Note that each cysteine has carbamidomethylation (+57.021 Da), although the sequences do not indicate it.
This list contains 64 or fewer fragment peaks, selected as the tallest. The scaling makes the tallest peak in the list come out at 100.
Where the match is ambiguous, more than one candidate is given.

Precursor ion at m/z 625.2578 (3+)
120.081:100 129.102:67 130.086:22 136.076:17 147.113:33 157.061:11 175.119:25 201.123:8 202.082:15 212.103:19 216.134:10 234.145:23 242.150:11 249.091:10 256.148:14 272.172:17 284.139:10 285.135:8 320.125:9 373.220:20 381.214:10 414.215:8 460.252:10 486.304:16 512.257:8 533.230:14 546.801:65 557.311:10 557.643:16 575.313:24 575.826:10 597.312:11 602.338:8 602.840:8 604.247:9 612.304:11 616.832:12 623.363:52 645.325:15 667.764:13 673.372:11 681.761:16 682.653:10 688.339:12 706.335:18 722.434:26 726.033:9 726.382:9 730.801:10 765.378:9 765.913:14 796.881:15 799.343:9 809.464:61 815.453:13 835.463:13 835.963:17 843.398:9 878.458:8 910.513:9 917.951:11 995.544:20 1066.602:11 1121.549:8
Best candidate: M(ox)EHFYCFHGHMFSK
Certainty: probable
Close rivals: MEH(ox)FYCFHGHMFSK [unlikely]
Same sequence; the site is what is uncertain.
Mods: oxidation on M1 | Elemental formula: C85H112N22O21S3 | Calculated monoisotopic mass: 1872.7535 Da | Error: -1.0 ppm | Bonds covered: 7 of 13 | Measured neutral mass: 1872.752 Da | Termini: one end was not made by the enzyme | Order taken from the database: M1-E2, H3-F7, G9-H10
Peaks accounted for for the first candidate: 120.081 (imm F); 129.102 (y1-H2O+); 130.086 (y1-NH3+); 136.076 (imm Y); 147.113 (y1+); 216.134 (y2-H2O+); 234.145 (y2+); 249.091 (a2+); 381.214 (y3+); 512.257 (y4+); 533.230 (y12+++); 681.761 (b10++); 706.335 (y6+); 799.343 (y12++); 843.398 (y7+)

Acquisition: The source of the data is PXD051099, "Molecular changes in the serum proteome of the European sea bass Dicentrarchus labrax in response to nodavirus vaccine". The sample was taken from Dicentrarchus labrax. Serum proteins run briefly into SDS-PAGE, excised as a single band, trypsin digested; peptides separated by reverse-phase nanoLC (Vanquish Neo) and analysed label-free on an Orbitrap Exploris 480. Conditions of this sample: material: blood serum. Proteolysis was carried out with trypsin. MS/MS acquired on Orbitrap Exploris 480.